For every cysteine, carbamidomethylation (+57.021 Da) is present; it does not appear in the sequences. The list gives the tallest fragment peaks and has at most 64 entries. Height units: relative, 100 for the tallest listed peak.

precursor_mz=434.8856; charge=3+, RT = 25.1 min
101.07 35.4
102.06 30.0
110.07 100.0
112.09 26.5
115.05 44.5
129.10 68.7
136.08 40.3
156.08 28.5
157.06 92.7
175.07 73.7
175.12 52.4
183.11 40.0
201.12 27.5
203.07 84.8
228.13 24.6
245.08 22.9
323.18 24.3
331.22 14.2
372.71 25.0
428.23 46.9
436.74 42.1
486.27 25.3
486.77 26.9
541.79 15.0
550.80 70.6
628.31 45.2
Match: SDEVQVGQERR
Reliability: very strong, 99%
Not ruled out: -
Chemical formula: C51H87N19O21 | Cleavages seen: 7 of 10 | Protein match: Complement C3 (C3, A0A9L0RG95) | Protein positions: 1646-1656 | Observed mass: 1301.635 Da
Explained peaks:
ion	m/z
Q immonium	101.07
E immonium	102.06
R-NH3 immonium	112.09
a2	175.07
y1	175.12
b2	203.07
internal-VQ	228.13
internal-DE	245.08
y5^2	323.18
y2	331.22
y6^2	372.71
y7-NH3^2	428.23
y7^2	436.74
y8^2	486.27
y8^2 13C	486.77
y9-H2O^2	541.79
y9^2	550.80
y5-NH3	628.31

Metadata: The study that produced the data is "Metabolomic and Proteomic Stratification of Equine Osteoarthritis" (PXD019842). The sample was prepared from Equus caballus. The sample: material: synovial fluid; extract: ProteoMiner depleted. Protease: trypsin. Instrument | Q Exactive.